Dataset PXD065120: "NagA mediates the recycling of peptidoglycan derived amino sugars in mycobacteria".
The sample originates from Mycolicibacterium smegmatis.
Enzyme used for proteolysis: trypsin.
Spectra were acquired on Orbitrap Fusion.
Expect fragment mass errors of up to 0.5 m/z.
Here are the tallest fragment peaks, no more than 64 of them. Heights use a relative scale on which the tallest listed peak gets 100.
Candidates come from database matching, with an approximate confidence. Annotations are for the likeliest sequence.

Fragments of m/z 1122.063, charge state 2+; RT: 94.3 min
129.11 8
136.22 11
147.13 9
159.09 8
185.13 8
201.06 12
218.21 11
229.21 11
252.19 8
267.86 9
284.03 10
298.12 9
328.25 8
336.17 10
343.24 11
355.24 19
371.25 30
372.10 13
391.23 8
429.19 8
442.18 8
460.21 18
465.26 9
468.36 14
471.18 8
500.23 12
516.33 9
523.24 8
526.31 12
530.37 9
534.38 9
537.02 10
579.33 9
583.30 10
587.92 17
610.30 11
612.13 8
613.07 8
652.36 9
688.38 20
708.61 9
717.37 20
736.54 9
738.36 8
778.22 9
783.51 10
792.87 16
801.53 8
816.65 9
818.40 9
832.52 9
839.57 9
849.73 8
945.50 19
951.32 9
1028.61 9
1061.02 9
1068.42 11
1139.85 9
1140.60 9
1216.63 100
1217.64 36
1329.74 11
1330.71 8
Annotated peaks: y5 = 717.37, y6 +D = 832.52, y10 = 1216.63, y11 +L = 1329.74, b7 = 688.38, b8 +I = 801.53, y2-H2O = 343.24, b4-H2O = 371.25, b5-H2O = 442.18, b8-H2O = 783.51, b5 or y3 = 460.21, imm. W = 159.09, y10 13C = 1217.64, y11 13C = 1330.71
Call: ATESAEVILLPGTEDQEVWR, high
PTMs: none
Theoretical neutral mass: 2242.1117 Da
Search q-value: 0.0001
Taxon: Mycolicibacterium smegmatis
Precursor neutral mass: 2242.111 Da
Order not fixed by the main ion series: A1-V7, P11-E14, Q16-R20